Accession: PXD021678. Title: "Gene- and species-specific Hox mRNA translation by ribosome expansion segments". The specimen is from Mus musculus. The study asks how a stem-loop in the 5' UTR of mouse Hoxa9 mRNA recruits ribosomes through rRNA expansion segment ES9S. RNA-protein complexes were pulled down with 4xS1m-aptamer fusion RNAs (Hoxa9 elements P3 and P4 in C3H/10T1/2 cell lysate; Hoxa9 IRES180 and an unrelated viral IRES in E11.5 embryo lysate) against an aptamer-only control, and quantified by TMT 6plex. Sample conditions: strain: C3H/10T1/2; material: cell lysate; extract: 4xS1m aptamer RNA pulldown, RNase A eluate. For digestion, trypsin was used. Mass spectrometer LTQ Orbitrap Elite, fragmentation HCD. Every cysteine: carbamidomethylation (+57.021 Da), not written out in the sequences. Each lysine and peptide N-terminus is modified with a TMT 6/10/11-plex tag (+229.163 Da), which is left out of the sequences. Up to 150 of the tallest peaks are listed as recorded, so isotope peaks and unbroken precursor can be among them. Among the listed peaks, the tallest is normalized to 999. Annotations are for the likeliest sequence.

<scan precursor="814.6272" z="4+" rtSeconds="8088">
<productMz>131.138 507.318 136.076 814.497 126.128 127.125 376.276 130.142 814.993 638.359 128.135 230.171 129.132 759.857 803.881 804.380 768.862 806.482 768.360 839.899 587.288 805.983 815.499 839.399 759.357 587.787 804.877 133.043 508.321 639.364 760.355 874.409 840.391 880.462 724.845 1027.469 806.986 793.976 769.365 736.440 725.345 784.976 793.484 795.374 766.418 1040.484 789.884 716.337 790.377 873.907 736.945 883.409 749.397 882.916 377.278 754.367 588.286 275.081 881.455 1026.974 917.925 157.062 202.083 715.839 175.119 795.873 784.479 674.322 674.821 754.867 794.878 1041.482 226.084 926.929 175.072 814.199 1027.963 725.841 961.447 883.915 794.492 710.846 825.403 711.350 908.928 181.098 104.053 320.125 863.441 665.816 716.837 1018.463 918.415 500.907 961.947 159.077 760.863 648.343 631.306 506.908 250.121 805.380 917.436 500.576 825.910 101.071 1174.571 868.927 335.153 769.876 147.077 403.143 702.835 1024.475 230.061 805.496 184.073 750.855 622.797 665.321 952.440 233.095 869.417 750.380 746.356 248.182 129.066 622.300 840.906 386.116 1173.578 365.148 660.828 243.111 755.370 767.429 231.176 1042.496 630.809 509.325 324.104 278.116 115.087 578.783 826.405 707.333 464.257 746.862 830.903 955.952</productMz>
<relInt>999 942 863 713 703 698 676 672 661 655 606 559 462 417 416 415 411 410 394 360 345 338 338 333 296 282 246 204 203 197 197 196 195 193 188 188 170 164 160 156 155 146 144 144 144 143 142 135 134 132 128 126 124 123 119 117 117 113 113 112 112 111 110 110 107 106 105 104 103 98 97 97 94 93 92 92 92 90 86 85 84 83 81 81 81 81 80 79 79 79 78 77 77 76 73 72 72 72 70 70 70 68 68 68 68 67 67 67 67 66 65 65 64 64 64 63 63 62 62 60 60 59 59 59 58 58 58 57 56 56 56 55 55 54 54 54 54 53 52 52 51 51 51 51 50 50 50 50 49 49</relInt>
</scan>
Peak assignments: y1 +K (376.276) | y2 +M (507.318) | y3 +M (638.359) | y4 +Q (766.418) | y5 +N (880.462) | y6 +C (1040.484) | b5++ (464.257) | b7 +MD (1173.578) | b7++ (587.288) | b8++ +S (630.809) | b9++ +S (674.322) | b10++ +T (724.845) | b11++ +S (768.360) | b12++ +A (803.881) | b13++ +A (839.399) | b14++ +S (882.916) | b17++ +SSN (1026.974) | y4-NH3 (749.397) | y5-NH3 (863.441) | b9-H2O++ (665.321) | b10-H2O++ (715.839) | b10-NH3++ (716.337) | b11-H2O++ (759.357) | b12-H2O++ (794.878) | b12-NH3++ (795.374) | b14-H2O++ (873.907) | b14-NH3++ (874.409) | b15-NH3++ (917.925) | b17-NH3++ (1018.463) | SS-CO internal (147.077) | SS-H2O internal (157.062) | SA internal (159.077) | SS internal (175.072) | SN-H2O internal (184.073) | SN internal (202.083) | NQ internal (243.111) | NY-CO internal (250.121) | CN internal (275.081) | NY internal (278.116) | YC internal (324.104) | SNY internal (365.148) | CNQ internal (403.143) | imm(Q) (101.071) | imm(M) (104.053) | imm(C(cam)) (133.043) | imm(Y) (136.076) | cleaved tag (230.171) | reporter ion (126.128) | reporter ion (127.125) | reporter ion (128.135) | reporter ion (129.132) | reporter ion (130.142) | reporter ion (131.138) | cleaved tag iso1 (231.176) | y1 iso1 (377.278) | y2 iso1 (508.321) | y2 iso2 (509.325) | b7++ iso1 (587.787) | b7++ iso2 (588.286) | b8++ iso1 (631.306) | y3 iso1 (639.364) | b9++ iso1 (674.821) | b10-NH3++ iso1 (716.837) | b10++ iso1 (725.345) | b10++ iso2 (725.841) | b11-H2O++ iso1 (759.857) | b11-H2O++ iso2 (760.355) | b11-H2O++ iso3 (760.863) | b11++ iso1 (768.862) | b11++ iso2 (769.365) | b12-NH3++ iso1 (795.873) | b12++ iso1 (804.380) | b12++ iso2 (804.877) | b12++ iso3 (805.380) | b13++ iso1 (839.899) | b17++ iso1 (1027.469) | b17++ iso2 (1027.963) | y6 iso1 (1041.482) | b7 iso1 (1174.571)
Candidate: FERQHMDSSTSAASSSNYCNQMMK (prob. 99%)
Theoretical neutral mass: 3254.4619 Da
Explained intensity: 69%
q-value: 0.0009
Species: Bos taurus
Precursor neutral mass: 3254.480 Da
Order not shown by the fragments: F1-H5, M6-D7, S15-N17